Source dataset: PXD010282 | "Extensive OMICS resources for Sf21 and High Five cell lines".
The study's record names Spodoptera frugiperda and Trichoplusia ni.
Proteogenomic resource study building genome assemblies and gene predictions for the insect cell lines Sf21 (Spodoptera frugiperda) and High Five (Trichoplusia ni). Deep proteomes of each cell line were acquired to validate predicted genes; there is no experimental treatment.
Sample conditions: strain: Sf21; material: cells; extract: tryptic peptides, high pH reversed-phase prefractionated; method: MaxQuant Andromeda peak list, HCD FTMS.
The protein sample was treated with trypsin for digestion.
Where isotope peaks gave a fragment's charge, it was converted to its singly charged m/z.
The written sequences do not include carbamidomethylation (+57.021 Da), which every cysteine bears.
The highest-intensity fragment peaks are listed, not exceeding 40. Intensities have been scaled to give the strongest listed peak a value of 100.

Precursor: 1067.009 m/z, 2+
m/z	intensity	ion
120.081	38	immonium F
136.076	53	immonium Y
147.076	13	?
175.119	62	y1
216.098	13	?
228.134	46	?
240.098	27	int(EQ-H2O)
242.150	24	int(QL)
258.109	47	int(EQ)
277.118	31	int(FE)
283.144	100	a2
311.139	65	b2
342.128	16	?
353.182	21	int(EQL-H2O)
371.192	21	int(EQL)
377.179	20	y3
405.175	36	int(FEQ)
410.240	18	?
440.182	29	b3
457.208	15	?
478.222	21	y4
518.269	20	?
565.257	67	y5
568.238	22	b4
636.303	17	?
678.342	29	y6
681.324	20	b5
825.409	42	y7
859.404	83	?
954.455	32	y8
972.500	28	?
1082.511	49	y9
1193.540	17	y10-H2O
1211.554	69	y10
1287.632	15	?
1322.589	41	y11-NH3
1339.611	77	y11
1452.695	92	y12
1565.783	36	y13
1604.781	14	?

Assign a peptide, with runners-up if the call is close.
  YFEQLLQEQEFLSTSDR | high, 99%